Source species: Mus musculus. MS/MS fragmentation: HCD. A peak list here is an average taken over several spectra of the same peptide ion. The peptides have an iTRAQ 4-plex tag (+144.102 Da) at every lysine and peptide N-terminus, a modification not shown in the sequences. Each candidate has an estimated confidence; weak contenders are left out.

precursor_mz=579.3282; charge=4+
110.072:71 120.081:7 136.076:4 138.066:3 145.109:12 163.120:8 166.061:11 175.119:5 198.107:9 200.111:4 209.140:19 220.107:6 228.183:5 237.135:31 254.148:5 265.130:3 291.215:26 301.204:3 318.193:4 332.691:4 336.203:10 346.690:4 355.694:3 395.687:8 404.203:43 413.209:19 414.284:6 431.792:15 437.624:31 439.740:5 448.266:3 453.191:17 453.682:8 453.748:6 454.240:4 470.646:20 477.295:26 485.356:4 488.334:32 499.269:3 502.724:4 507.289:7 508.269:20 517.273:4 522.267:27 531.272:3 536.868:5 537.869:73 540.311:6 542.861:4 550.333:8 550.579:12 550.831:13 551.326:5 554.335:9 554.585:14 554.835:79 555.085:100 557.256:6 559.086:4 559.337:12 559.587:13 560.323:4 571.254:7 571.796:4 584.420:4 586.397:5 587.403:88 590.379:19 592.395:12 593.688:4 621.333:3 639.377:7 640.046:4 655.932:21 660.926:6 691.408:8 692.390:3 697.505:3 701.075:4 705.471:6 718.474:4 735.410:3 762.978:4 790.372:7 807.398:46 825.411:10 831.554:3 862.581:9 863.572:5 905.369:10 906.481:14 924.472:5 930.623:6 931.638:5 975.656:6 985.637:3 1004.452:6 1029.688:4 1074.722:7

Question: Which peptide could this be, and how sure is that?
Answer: RHS[Phospho]GQDVHVVLKLWK
Certainty: secure, 99%

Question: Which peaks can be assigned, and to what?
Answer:
imm. H	110.072
intact tag	145.109
int VH-CO	209.140
int VH	237.135
b3-H3PO4++	254.148
y1	291.215
int VHV	336.203
b5-H3PO4++	346.690
b6-H3PO4++	404.203
y4++	431.792
y8+++	437.624
b6++	453.191
y9+++	470.646
y2	477.295
int VLK	485.356
y5++	488.334
b7++	502.724
b3-H3PO4	507.289
b8-H3PO4++	522.267
y6++	537.869
parent-H3PO4++++	554.835
parent-H3PO4++++ isotope	555.085
b8++	571.254
b9-H3PO4++	571.796
int VVLK	584.420
y7++	587.403
y3	590.379
b10-H3PO4++	621.333
y8++	655.932
y9++	705.471
y10++	762.978
b6-H3PO4	807.398
y4	862.581
y4 isotope	863.572
b6	905.369
y5	975.656
b7	1004.452
y6	1074.722